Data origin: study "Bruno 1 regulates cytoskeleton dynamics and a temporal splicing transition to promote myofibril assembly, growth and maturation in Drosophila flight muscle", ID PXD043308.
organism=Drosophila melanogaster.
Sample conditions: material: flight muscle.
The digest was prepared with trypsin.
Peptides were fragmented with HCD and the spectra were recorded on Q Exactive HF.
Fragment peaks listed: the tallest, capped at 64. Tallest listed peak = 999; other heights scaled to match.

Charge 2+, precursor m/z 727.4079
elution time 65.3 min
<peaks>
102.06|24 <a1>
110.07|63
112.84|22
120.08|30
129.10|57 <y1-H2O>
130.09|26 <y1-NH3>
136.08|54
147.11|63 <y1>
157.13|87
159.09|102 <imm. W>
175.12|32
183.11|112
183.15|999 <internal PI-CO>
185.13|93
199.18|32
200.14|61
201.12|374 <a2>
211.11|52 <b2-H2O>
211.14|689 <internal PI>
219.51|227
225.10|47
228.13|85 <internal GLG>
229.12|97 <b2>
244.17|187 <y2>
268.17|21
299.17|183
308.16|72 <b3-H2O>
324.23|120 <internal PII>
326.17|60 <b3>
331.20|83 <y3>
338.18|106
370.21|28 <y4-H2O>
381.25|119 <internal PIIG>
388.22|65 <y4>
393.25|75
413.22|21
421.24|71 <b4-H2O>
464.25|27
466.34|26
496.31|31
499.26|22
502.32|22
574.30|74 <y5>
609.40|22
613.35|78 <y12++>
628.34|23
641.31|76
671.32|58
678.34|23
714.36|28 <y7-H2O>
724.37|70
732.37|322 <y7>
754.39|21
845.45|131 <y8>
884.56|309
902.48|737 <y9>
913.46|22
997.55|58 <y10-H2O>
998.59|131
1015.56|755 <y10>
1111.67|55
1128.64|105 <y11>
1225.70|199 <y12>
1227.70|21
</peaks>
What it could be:
1. EVPIIGLGTWGSPK | 99%
Elemental formula: C68H108N16O19
Calculated monoisotopic mass: 1452.7977 Da
Share of listed intensity explained: 72%
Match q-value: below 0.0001
Species: Drosophila melanogaster
Measured neutral mass: 1452.801 Da